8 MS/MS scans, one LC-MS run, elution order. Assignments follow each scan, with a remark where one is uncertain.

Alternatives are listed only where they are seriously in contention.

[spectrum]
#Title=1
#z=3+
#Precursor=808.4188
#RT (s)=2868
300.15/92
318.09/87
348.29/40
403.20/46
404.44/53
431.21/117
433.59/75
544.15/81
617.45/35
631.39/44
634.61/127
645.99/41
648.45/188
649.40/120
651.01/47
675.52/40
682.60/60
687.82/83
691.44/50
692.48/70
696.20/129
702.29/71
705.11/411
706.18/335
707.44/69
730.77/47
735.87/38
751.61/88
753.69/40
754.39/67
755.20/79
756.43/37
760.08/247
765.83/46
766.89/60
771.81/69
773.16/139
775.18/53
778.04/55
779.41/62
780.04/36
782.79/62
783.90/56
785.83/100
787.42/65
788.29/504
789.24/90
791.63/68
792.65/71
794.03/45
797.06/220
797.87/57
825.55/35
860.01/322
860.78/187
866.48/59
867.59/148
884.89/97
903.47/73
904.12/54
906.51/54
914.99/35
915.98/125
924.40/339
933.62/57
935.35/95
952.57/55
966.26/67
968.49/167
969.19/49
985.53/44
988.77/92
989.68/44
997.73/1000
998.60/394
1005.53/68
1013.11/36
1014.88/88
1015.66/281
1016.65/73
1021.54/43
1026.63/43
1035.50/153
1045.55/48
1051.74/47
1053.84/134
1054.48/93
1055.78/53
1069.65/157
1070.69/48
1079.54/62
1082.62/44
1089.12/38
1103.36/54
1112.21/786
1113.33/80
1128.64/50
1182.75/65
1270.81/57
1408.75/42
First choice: IANDHSLN(deam)HEYLPILGLAEFR
Conf.: 80%
Lower-ranked matches: IAN(deam)DHSLNHEYLPILGLAEFR, probability 15%
These differ only in where the modification sits.
Precursor neutral mass: 2422.235 Da
Annotation (first sequence): y5 2+ (318.09), y6 (692.48), y9 (1015.66), y10 (1128.64), y13 2+ (779.41), y17 2+ (1005.53), b7 (751.61), b11 2+ (648.45), b12 (1408.75), b12 2+ (705.11), b19 2+ (1051.74), y7-H2O (787.42), b9-H2O (985.53), y9 isotope (1016.65)

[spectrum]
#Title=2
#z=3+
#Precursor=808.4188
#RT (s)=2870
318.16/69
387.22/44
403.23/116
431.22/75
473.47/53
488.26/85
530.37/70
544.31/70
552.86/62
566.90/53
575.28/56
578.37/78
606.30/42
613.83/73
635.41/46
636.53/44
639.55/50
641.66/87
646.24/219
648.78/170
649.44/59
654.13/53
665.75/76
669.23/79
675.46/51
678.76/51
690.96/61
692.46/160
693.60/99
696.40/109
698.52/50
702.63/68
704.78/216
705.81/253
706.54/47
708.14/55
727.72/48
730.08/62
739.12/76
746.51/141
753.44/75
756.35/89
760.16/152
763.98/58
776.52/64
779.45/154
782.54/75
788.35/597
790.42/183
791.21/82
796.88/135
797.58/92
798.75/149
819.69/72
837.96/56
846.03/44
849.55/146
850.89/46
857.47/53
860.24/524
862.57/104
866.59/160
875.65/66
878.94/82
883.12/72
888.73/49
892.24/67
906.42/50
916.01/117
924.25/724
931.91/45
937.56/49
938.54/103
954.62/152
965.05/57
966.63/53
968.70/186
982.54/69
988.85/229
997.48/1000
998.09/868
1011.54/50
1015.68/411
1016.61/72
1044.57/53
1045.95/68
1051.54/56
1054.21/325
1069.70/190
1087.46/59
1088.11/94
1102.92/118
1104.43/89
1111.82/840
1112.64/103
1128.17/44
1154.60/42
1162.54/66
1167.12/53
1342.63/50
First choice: IAN(deam)DHSLNHEYLPILGLAEFR
Conf.: 40%
Lower-ranked matches: IANDHSLN(deam)HEYLPILGLAEFR, probability 30%
These differ only in where the modification sits.
Precursor neutral mass: 2422.235 Da
Annotation (first sequence): y5 (635.41), y6 (692.46), y7 2+ (403.23), y9 (1015.68), y11 2+ (646.24), y13 2+ (779.45), b10 2+ (566.90), b11 2+ (648.78), b12 2+ (704.78), b13 2+ (753.44), y6-NH3 (675.46), b8-NH3 (849.55), b8 or b15 2+ (866.59), y9 isotope (1016.61)

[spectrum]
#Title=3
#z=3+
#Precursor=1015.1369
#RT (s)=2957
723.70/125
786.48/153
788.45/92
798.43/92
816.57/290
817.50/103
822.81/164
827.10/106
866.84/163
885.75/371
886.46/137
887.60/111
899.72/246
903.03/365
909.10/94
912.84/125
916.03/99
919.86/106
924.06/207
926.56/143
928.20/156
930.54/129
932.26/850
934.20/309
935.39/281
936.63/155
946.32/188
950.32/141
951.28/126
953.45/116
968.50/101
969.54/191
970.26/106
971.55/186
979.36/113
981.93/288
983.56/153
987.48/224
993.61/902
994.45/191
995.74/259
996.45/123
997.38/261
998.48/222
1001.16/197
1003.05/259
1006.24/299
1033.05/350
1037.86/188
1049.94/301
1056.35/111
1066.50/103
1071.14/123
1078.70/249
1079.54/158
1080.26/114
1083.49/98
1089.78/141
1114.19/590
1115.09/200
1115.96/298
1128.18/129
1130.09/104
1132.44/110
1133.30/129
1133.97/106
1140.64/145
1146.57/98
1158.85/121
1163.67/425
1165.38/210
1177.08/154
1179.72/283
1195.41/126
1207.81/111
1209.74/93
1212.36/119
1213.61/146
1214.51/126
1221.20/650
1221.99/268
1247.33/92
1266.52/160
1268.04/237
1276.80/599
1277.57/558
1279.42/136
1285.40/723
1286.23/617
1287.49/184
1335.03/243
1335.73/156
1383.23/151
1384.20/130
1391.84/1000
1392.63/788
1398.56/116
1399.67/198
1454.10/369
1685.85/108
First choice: M(ox)INVQDVAEC(cam)PHFSPFADELTDYVTK picked at isotope +1
Conf.: 99%
Backbone bonds with an ion: 12 of 25 | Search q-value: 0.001 | Precursor neutral mass: 3042.389 Da (M+1 peak)
Annotation: y8 (968.50), y9 (1083.49), y15 2+ (885.75), y16 2+ (934.20), y18 2+ (1078.70), y19 2+ (1114.19), y20 2+ (1163.67), y21 2+ (1221.20), y22 2+ (1285.40), y24 2+ (1391.84), b14 2+ (822.81), b18 2+ (1037.86), b21 2+ (1209.74), b7-H2O (798.43), y12 or b24 2+ (1398.56)

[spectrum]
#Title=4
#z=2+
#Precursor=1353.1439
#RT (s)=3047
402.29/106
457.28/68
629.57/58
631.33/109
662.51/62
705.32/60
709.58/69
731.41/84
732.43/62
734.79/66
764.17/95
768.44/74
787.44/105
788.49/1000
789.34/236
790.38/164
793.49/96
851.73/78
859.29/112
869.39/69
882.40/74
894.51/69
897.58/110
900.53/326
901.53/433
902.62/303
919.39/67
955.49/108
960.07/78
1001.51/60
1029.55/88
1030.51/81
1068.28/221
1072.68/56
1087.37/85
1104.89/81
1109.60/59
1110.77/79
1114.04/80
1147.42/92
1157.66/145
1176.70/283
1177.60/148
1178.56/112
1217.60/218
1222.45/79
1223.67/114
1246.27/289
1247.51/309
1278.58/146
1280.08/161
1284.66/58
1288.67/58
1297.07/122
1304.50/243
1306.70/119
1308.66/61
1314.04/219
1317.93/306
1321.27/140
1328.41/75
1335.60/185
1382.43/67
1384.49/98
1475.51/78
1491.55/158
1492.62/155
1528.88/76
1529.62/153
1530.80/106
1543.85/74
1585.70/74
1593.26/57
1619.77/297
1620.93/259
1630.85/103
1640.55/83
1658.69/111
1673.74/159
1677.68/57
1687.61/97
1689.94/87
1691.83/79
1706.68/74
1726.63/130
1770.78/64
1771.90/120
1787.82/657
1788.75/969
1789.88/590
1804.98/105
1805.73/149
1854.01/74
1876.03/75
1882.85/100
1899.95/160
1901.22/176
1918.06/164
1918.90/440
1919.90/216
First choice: ITGTNAEVMPAQWEFQ(deam)IGPC(cam)EGIR
Conf.: 50%
Lower-ranked matches: ITGTN(deam)AEVMPAQWEFQIGPC(cam)EGIR, probability 25%; ITGTNAEVMPAQ(deam)WEFQIGPC(cam)EGIR, probability 10%
These differ only in where the modification sits.
Precursor neutral mass: 2704.273 Da
Annotation (first sequence): y6 (731.41), y7 (788.49), y8 (901.53), y11 (1306.70), y14 (1691.83), y15 (1788.75), y21 2+ (1217.60), y22 2+ (1246.27), b14 (1528.88), b16 (1804.98), b17 (1918.06), y4-NH3 (457.28), y11-H2O (1288.67), y15-H2O (1770.78), y15-NH3 (1771.90), b8-H2O (768.44), b9-NH3 (900.53), b15-NH3 (1658.69), b16-NH3 (1787.82), b17-H2O (1899.95), y7 isotope (789.34), y8 isotope (902.62), y15 isotope (1789.88)

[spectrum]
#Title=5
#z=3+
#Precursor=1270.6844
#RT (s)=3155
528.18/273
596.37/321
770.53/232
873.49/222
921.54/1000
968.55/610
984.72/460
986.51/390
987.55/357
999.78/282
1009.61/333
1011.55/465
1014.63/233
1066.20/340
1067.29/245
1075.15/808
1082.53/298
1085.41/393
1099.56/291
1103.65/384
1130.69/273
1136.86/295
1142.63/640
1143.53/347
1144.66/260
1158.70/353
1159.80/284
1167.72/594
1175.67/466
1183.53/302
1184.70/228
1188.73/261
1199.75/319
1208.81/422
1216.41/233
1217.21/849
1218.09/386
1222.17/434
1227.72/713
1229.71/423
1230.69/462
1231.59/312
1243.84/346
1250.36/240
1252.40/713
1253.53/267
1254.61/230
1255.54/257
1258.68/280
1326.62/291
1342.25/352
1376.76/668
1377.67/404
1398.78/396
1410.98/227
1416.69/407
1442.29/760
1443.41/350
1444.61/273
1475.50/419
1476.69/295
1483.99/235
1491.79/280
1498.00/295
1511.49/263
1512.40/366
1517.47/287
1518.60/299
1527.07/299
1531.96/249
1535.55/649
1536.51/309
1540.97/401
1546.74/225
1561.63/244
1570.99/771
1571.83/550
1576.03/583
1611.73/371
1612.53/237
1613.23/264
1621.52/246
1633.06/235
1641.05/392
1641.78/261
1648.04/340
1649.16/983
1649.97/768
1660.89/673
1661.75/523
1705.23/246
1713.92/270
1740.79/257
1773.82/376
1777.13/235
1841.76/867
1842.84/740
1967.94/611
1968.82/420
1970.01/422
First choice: EGVVQGVASVAEKTKEQASHLGGAVFSGAGNIAAATGLVK picked at isotope +1
Conf.: 98%
Backbone bonds with an ion: 21 of 39 | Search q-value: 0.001 | Precursor neutral mass: 3809.031 Da (M+1 peak)
Annotation: y11 (1014.63), y12 (1085.41), y13 (1142.63), y14 (1229.71), y15 (1376.76), y17 (1546.74), y19 (1660.89), y22 2+ (999.78), y26 2+ (1227.72), y28 2+ (1342.25), y30 2+ (1442.29), y31 2+ (1491.79), y32 2+ (1535.55), y33 2+ (1570.99), y35 2+ (1649.16), y37 3+ (1175.67), b17 (1740.79), b21 2+ (1075.15), b22 2+ (1103.65), b24 2+ (1167.72), b25 2+ (1217.21), b33 2+ (1576.03), b38 3+ (1188.73), y24 2+ or y35 3+ (1099.56), b31 2+ or b15 (1483.99), y13 isotope (1143.53), y15 isotope (1377.67), y19 isotope (1661.75)

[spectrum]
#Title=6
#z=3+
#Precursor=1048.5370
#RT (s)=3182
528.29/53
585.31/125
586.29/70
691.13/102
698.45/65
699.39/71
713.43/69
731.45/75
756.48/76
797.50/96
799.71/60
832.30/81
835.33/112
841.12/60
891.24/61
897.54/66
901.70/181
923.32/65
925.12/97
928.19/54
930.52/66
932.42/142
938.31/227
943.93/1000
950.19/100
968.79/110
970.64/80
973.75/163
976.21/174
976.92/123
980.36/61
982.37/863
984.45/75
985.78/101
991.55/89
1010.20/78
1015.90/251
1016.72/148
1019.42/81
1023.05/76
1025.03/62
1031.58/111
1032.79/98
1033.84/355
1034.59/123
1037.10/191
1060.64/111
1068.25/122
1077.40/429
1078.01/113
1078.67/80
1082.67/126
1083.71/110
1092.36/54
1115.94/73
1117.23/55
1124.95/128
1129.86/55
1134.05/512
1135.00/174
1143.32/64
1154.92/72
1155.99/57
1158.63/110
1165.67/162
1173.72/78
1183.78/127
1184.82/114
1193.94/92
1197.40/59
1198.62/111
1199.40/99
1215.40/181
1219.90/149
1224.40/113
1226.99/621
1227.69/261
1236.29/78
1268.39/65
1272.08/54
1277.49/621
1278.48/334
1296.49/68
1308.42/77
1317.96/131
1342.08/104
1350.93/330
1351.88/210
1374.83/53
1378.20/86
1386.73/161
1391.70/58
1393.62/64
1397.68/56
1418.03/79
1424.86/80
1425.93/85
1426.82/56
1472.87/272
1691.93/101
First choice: VTN(deam)GAFTGEISPGMIKDLGATWVVLGHSER
Conf.: 85%
Backbone bonds with an ion: 16 of 29 | Precursor neutral mass: 3142.589 Da
Annotation: y4 (528.29), y5 (585.31), y6 (698.45), y7 (797.50), y9 (1082.67), y10 (1183.78), y13 (1424.86), y16 2+ (891.24), y19 2+ (1033.84), y20 2+ (1077.40), y21 2+ (1134.05), y22 2+ (1198.62), y23 2+ (1226.99), y24 2+ (1277.49), y25 2+ (1350.93), y27 3+ (943.93), b10 (991.55), b11 (1078.67), b21 2+ (1031.58), y20-H2O 2+ (1068.25), b8-H2O (731.45), b12-NH3 (1158.63), y10 isotope (1184.82), y13 isotope (1425.93)

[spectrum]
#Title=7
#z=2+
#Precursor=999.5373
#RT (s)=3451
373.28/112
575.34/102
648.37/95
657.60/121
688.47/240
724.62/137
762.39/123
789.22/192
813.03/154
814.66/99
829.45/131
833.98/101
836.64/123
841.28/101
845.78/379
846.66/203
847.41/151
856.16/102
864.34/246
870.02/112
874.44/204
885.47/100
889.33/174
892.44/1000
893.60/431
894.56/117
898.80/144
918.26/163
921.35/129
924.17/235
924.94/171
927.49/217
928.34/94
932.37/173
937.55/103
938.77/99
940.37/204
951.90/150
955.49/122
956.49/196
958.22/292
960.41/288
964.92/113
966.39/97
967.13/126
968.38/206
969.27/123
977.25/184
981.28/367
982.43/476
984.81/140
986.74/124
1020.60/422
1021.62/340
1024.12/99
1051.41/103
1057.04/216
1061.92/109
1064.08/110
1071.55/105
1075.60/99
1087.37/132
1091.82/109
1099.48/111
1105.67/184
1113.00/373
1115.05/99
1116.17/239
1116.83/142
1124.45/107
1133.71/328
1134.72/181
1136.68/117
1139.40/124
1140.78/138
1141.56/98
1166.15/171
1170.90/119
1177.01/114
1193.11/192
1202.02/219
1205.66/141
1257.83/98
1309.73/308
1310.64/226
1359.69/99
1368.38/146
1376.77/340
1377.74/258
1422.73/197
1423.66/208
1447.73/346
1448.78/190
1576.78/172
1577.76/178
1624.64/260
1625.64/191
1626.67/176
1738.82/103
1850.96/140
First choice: SGYIEANELKGFLSDLLK picked at isotope +1
Conf.: 99%
Backbone bonds with an ion: 12 of 17 | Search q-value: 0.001 | Precursor neutral mass: 1997.060 Da (M+1 peak)
Annotation: y3 (373.28), y5 (575.34), y6 (688.47), y8 (892.44), y9 (1020.60), y10 (1133.71), y12 (1376.77), y13 (1447.73), y13 2+ (724.62), y14 (1576.78), y14 2+ (789.22), y15 2+ (845.78), y17 2+ (955.49), b8 (864.34), b9 (977.25), b10 (1105.67), b12 (1309.73), b13 (1422.73), b15 (1624.64), b17 (1850.96), y8-H2O (874.44), b8-NH3 (847.41), b9-NH3 (960.41), y8 isotope (893.60), y9 isotope (1021.62), y10 isotope (1134.72), b12 isotope (1310.64), y12 isotope (1377.74), b13 isotope (1423.66), y13 isotope (1448.78), y14 isotope (1577.76), b15 isotope (1625.64)

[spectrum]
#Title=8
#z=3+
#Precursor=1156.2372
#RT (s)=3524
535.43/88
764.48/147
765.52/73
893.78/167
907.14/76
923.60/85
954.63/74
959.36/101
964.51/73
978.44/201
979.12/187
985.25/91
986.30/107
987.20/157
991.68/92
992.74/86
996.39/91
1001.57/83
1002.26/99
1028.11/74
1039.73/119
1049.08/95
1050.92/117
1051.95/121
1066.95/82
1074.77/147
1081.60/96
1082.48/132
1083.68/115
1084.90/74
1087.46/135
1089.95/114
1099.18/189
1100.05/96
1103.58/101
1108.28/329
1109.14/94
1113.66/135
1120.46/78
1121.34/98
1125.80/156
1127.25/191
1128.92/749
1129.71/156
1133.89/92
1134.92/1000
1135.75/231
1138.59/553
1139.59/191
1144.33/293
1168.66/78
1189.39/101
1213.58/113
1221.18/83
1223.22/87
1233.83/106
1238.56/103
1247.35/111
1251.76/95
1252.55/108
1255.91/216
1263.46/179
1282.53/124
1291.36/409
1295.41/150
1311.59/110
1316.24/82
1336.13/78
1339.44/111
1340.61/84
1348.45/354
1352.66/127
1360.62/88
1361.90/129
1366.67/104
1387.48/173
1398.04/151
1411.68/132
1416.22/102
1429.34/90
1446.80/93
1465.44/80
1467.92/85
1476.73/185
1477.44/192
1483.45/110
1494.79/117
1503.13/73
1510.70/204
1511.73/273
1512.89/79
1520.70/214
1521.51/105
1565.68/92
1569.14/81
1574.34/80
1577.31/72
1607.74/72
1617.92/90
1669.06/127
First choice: EALLSSAVDHGSDEVKFWQDLM(ox)NIAGTTLSSK picked at isotope +1
Conf.: 85%
Lower-ranked matches: EALLSSAVDHGSDEVKFWQ(deam)DLM(ox)NIAGTTLSSK, probability 15%
Either deamidation, or the instrument picked a heavier isotope.
Backbone bonds with an ion: 15 of 31 | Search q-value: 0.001 | Precursor neutral mass: 3465.690 Da (M+1 peak)
Annotation (first sequence): y5 (535.43), y8 (764.48), y10 (991.68), y11 (1138.59), y12 (1251.76), y13 (1366.67), y14 (1494.79), y18 2+ (1028.11), y24 2+ (1348.45), y25 2+ (1398.04), y31 2+ (1669.06), b13 (1282.53), b14 (1411.68), b15 (1510.70), b20 2+ (1108.28), b23 2+ (1295.41), b25 2+ (1387.48), y11-H2O (1120.46), b30-H2O 2+ (1607.74), y27 2+ or y14-H2O (1476.73), y8 isotope (765.52), y11 isotope (1139.59)

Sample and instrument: Sample from Rattus norvegicus. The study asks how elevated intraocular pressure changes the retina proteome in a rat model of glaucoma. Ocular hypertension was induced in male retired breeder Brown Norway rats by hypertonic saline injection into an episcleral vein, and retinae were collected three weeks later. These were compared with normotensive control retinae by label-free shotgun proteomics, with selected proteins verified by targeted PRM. The sample: strain: Brown Norway; material: retina; health: ocular hypertension; treatment: hypertonic saline episcleral vein injection; time: 3 weeks after ocular hypertension. Digestion of the proteins employed trypsin. The data come from LTQ Orbitrap Velos. The fragment scans are low resolution (about ±0.5 m/z).